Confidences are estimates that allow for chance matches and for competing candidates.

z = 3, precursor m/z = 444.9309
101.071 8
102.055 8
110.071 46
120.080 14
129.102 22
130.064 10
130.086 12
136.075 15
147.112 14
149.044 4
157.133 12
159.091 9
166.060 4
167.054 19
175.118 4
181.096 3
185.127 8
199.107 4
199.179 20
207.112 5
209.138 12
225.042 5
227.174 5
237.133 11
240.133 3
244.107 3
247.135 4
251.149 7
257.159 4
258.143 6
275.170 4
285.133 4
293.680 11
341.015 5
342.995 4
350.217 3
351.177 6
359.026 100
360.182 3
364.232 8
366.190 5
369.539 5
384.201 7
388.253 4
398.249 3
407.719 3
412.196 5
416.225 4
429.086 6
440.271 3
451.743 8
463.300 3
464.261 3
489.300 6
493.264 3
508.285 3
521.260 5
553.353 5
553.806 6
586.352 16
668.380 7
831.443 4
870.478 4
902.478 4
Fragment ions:
y1 +K	147.11
y2 +Q	275.17
y3 +L	388.25
y4 +T	489.30
y5 +P	586.35
y5 2+	293.68
y7 +FH	870.48
y9 2+ +HV	553.81
y9 3+	369.54
b2 +LL	227.17
b3 +H	364.23
b4 +V	463.30
y1-H2O	129.10
y1-NH3	130.09
y2-H2O	257.16
y2-NH3	258.14
b8-H2O 2+	464.26
a2	199.18
LHV internal	350.22
HVF internal	384.20
HVFH internal	521.26
imm Q	101.07
imm H	110.07
imm F	120.08
ID: LLHVFHPTLQK
ID confidence: weak
Also possible: LLHVFHPTIQK [weak]
Measured neutral mass: 1331.771 Da

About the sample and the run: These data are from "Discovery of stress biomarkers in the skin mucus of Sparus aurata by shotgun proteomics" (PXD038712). Sample origin: Sparus aurata. Sample details: material: skin mucus; treatment: hypoxia. Digestion enzyme: trypsin. The experiment used Q Exactive as its mass spectrometer.